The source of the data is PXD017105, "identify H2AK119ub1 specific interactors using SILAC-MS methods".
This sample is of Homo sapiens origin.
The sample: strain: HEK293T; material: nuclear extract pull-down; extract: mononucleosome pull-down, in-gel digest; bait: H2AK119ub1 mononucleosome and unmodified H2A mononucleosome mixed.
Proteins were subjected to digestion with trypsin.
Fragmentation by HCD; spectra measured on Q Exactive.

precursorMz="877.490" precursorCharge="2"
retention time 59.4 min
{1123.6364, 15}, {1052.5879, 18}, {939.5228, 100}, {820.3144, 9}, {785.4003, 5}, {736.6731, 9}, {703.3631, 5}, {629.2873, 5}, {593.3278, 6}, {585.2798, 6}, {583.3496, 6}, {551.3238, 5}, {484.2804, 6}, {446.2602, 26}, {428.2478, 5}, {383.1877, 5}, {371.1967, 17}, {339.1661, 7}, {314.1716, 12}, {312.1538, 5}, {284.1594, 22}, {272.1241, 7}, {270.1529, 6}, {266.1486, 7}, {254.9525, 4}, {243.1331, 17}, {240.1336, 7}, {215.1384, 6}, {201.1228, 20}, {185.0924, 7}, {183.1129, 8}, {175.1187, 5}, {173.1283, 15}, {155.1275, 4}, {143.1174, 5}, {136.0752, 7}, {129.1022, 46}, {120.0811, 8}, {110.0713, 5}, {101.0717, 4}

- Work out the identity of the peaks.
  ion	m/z
y1	155.1275
y2	270.1529
y3	371.1967
y4	484.2804
y5	583.3496
y9	939.5228
y10	1052.5879
y11	1123.6364
b2	201.1228
b2-H2O	183.1129
b3-H2O	284.1594
a2	173.1283
internal-LT	215.1384
internal-LE	243.1331

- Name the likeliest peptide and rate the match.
  VTTSLEALPTGTVLTDK[Label:13C(6)15N(2)]
Confidence: 0.99
Other possibilities: none close

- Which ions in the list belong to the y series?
  y1, y2, y3, y4, y5, y9, y10 and y11.